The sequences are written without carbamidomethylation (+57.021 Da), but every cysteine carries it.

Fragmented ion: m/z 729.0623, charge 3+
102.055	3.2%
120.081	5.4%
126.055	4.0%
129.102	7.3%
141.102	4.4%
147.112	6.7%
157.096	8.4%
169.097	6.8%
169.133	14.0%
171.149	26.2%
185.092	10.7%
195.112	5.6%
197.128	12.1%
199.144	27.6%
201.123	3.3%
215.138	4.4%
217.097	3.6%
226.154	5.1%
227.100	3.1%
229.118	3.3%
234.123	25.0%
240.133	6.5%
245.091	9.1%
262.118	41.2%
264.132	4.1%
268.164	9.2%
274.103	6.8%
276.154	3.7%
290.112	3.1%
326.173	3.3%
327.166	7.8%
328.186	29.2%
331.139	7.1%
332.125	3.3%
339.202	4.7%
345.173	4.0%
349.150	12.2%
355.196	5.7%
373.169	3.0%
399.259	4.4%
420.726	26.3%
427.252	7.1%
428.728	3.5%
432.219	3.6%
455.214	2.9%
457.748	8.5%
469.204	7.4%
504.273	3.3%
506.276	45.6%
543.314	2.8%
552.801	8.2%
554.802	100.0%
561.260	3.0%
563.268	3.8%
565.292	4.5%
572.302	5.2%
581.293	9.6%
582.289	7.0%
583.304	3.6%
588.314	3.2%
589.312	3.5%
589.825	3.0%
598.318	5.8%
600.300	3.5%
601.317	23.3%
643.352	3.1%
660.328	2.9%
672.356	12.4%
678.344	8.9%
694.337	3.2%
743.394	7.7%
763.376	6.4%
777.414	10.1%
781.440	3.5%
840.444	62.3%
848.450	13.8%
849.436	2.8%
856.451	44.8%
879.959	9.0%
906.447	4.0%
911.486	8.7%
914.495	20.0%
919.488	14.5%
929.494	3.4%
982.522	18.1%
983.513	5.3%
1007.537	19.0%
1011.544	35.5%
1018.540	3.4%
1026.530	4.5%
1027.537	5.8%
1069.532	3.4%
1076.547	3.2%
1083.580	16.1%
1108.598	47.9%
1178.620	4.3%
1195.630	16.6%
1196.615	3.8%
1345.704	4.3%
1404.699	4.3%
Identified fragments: 147.112: y1 +K, 276.154: y2 +E, 504.273: y4 +VE, 601.317: y5 +P, 672.356: y6 +A, 743.394: y7 +A, 840.444: y8 +P, 420.726: y8(2+), 911.486: y9 +A, 982.522: y10 +A, 1178.620: y12 +PV, 589.825: y12(2+), 879.959: y17(2+), 929.494: y18(2+) +V, 199.144: b2 +VV, 328.186: b3 +E, 427.252: b4 +V, 781.440: b7 +PKE, 1007.537: b9 +PE, 552.801: b10(2+) +P, 129.102: y1-H2O, 583.304: y5-H2O, 171.149: a2, 399.259: a4, 240.133: internal AAP, 268.164: internal PVA, 326.173: internal EVP, 339.202: internal PVAA, 355.196: internal PKE, 455.214: internal PVEE, 581.293: internal PKEPE, 678.344: internal PKEPEP, 102.055: E immonium
Proposed sequence: VVEVPKEPEPVAAPAAPVEEK (confidence 0.99)
Mods: none; Elemental formula: C99H161N23O32; Error: -1.2 ppm; Matched intensity: 35%; Neutral mass: 2184.165 Da
Apparently also in the isolation window: NFSPPPEINNSIK/2 at m/z 728.88, with 262.118: b2, 349.150: b3, 914.495: y8, 1011.544: y9, 1108.598: y10, 1195.630: y11

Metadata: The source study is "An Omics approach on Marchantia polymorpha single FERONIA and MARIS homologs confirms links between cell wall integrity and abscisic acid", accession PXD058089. The specimen is from Marchantia polymorpha. Conditions of this sample: run type: fraction series; material: thallus with rhizoids; pooled conditions: Tak-1, Tak-2, Mpfer-1, Mpmri-1; extract: strong cation exchange fractionation; fraction: SCX fraction 5. Peptides were produced with trypsin as the protease. Instrument: Q Exactive Plus; fragmentation: HCD.